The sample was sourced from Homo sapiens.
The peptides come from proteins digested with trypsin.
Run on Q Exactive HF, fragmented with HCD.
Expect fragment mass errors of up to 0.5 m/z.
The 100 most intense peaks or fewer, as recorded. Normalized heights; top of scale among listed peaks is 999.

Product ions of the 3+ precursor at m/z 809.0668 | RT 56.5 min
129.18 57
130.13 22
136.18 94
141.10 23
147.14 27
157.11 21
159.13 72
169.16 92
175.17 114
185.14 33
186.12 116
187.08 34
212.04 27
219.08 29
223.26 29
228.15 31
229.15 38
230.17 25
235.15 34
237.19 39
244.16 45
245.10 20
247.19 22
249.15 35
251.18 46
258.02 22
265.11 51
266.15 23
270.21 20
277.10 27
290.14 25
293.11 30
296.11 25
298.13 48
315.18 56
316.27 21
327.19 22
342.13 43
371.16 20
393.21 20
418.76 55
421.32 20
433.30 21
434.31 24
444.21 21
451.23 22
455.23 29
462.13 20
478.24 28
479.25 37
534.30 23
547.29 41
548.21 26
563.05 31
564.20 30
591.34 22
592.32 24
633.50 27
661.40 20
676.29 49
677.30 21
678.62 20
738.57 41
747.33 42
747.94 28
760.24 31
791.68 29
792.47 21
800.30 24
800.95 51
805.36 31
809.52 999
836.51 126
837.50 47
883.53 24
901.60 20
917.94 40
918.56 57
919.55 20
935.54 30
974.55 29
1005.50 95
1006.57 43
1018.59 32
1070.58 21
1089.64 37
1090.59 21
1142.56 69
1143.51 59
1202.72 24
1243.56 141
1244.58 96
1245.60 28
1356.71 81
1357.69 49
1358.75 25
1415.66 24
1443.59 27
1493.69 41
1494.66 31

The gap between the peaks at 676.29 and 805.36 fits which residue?
The residue mass of glutamate (E) is 129.04, which matches the gap of 129.07.

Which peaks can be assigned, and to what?
y_1: 175.17
y_4: 547.29
y_5: 676.29
y_6: 805.36
y_7: 918.56
y_8: 1005.50
y_9: 1142.56
y_10: 1243.56
y_11: 1356.71
y_12: 1493.69
y_12(2+): 747.33
y_15(2+): 917.94
y_16(2+): 974.55
b_2: 186.12
b_3: 315.18
b_4: 478.24
b_5: 591.34
y_1-18: 157.11
y_12-18(2+): 738.57
b_3-17: 298.13
b_11-18(2+): 633.50
Y immonium: 136.18
y_7 isotope: 919.55
y_8 isotope: 1006.57
y_9 isotope: 1143.51
y_10 isotope: 1244.58
y_11 isotope: 1357.69
y_12 isotope: 1494.66

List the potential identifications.
GQEYINNIHLTHSLEEC[Carbamidomethyl]LVR
Confidence in the match: near certain

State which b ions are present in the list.
b2, b3, b4 and b5.

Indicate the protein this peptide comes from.
E3 ubiquitin-protein ligase XIAP (XIAP, P98170), residues 335 to 354.